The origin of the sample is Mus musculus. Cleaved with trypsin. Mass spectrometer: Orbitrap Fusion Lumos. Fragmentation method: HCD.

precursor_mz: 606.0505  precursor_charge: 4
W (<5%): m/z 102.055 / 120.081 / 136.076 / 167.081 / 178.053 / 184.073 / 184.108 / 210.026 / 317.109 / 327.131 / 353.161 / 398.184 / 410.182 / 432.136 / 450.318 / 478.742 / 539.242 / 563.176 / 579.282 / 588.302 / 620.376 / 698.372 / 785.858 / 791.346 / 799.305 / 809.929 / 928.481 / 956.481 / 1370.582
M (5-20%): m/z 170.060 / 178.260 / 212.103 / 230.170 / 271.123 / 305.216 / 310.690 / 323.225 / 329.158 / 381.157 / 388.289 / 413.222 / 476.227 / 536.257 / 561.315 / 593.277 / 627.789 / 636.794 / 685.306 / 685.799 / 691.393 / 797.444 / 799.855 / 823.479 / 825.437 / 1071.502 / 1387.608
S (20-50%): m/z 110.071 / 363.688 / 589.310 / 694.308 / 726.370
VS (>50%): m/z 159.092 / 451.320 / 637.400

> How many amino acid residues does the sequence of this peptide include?
The peptide is 17 residues long.

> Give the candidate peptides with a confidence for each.
* RGDFIHVMDNSDPNWWK[+304.2071], 99%

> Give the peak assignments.
imm H 110.071
imm F 120.081
imm W 159.092
PN-CO internal 184.108
PN internal 212.103
tag ion 305.216
y(2)-NH3^2 310.690
DNS internal 317.109
DPN internal 327.131
b(3) 329.158
b(6)^2 363.688
PNW internal 398.184
b(7)^2 413.222
DNSD internal 432.136
y(1) 451.320
b(4) 476.227
b(8)^2 478.742
b(9)^2 536.257
a(5) 561.315
b(5) 589.310
b(10)^2 593.277
y(2)-NH3 620.376
b(11)-H2O^2 627.789
b(11)^2 636.794
y(2) 637.400
b(12)-H2O^2 685.306
b(12)-NH3^2 685.799
b(12)^2 694.308
a(6) 698.372
b(6) 726.370
b(14)-NH3^2 791.346
a(7) 797.444
b(14)^2 799.855
y(3) 823.479
b(7) 825.437
a(8) 928.481
b(8) 956.481
b(9) 1071.502
b(12)-NH3 1370.582
b(12) 1387.608

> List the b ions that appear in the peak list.
b3, b4, b5, b6, b7, b8, b9, b10, b11, b12 and b14.

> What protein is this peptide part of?
Growth factor receptor-bound protein 2 (Grb2, Q60631), residues 179 to 195.

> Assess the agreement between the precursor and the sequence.
By calculation the m/z is 606.0487, which means an error of +3.0 ppm.